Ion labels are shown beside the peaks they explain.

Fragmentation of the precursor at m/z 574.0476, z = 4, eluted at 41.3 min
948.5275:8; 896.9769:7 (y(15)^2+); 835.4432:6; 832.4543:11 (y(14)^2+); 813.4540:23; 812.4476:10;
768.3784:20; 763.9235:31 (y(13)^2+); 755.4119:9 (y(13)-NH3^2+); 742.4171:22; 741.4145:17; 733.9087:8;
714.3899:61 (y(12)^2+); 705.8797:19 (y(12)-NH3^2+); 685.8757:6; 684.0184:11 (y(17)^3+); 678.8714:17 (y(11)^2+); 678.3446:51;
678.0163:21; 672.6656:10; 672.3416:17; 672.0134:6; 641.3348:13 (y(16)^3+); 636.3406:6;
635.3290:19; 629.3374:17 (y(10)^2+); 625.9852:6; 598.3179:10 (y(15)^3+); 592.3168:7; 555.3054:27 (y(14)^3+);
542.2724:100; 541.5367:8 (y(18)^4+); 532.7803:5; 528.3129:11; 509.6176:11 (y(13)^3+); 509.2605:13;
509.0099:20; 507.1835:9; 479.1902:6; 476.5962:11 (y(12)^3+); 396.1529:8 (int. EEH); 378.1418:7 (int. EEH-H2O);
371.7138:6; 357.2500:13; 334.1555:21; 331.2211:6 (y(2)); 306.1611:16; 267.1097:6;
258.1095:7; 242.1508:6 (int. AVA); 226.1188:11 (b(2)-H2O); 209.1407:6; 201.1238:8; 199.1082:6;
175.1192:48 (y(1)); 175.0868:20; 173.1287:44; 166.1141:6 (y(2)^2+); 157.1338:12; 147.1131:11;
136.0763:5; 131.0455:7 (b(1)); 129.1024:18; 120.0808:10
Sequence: [Carbamyl]-SLQEEHVAVAQLREEAERR 99%
Elemental formula: C94H157N33O34
Mass error: +1.8 ppm
Intensity explained: 36%
Source protein: Plectin (PLEC, Q15149)
Position in protein: 1732-1750

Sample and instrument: Organism of origin: Homo sapiens. Sample details: clinical group: histologically normal; time: adult; material: natural killer cells; extract: basic reversed-phase peptide fractionation; method: basic reversed-phase fractionation, LTQ Orbitrap Elite; fraction: 23. Digested with trypsin. Ion dissociation was performed by HCD.